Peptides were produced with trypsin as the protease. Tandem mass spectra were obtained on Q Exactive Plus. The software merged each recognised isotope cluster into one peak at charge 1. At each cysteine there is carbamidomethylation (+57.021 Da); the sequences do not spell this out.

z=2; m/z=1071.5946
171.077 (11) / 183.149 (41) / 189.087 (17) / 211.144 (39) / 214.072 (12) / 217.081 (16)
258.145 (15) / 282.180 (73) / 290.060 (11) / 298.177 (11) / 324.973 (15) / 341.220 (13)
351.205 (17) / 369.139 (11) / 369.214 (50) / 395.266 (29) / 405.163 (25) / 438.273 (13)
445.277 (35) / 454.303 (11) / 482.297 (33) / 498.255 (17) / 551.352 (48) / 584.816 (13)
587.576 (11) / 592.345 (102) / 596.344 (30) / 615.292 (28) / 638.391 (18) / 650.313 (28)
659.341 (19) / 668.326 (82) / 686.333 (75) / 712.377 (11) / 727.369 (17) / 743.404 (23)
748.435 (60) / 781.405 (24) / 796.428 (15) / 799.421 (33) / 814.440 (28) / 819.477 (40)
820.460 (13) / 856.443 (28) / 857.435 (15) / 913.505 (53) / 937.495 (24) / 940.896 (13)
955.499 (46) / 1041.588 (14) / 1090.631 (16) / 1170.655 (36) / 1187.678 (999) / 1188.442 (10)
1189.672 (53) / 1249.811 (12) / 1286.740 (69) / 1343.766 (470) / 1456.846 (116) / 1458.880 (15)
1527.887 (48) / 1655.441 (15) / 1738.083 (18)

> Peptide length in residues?
The peptide has 22 residues.

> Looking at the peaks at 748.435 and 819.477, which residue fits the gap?
The match is alanine (A): gap 71.042, residue mass 71.037.

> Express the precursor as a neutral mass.
The calculation (m/z − 1.00728) × 2 returns 2141.175 Da.

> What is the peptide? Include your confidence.
STESPLAIGVPGTIAGVFAVQK
Confidence in the match: firm

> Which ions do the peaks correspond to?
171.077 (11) [b_2-H2O+] / 183.149 (41) [internal PL-CO] / 189.087 (17) [b_2+] / 211.144 (39) [internal PL] / 214.072 (12) [?] / 217.081 (16) [internal ES]
258.145 (15) [y_2-NH3+] / 282.180 (73) [internal PLA] / 290.060 (11) [?] / 298.177 (11) [internal SPL] / 324.973 (15) [?] / 341.220 (13) [internal AIGV]
351.205 (17) [?] / 369.139 (11) [?] / 369.214 (50) [internal SPLA] / 395.266 (29) [internal PLAI] / 405.163 (25) [b_4+] / 438.273 (13) [?]
445.277 (35) [y_4+] / 454.303 (11) [?] / 482.297 (33) [?] / 498.255 (17) [?] / 551.352 (48) [internal PLAIGV] / 584.816 (13) [?]
587.576 (11) [?] / 592.345 (102) [y_5+] / 596.344 (30) [?] / 615.292 (28) [b_6+] / 638.391 (18) [?] / 650.313 (28) [?]
659.341 (19) [?] / 668.326 (82) [b_7-H2O+] / 686.333 (75) [b_7+] / 712.377 (11) [?] / 727.369 (17) [?] / 743.404 (23) [?]
748.435 (60) [y_7+] / 781.405 (24) [b_8-H2O+] / 796.428 (15) [?] / 799.421 (33) [b_8+] / 814.440 (28) [?] / 819.477 (40) [y_8+]
820.460 (13) [?] / 856.443 (28) [b_9+] / 857.435 (15) [?] / 913.505 (53) [?] / 937.495 (24) [b_10-H2O+] / 940.896 (13) [?]
955.499 (46) [b_10+] / 1041.588 (14) [?] / 1090.631 (16) [y_11+] / 1170.655 (36) [y_12-NH3+] / 1187.678 (999) [y_12+] / 1188.442 (10) [?]
1189.672 (53) [?] / 1249.811 (12) [?] / 1286.740 (69) [y_13+] / 1343.766 (470) [y_14+] / 1456.846 (116) [y_15+] / 1458.880 (15) [?]
1527.887 (48) [y_16+] / 1655.441 (15) [?] / 1738.083 (18) [?]

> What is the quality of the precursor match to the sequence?
That is an error of +0.7 ppm, since the calculated m/z is 1071.5939.

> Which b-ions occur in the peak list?
b2, b4, b6, b7, b8, b9 and b10.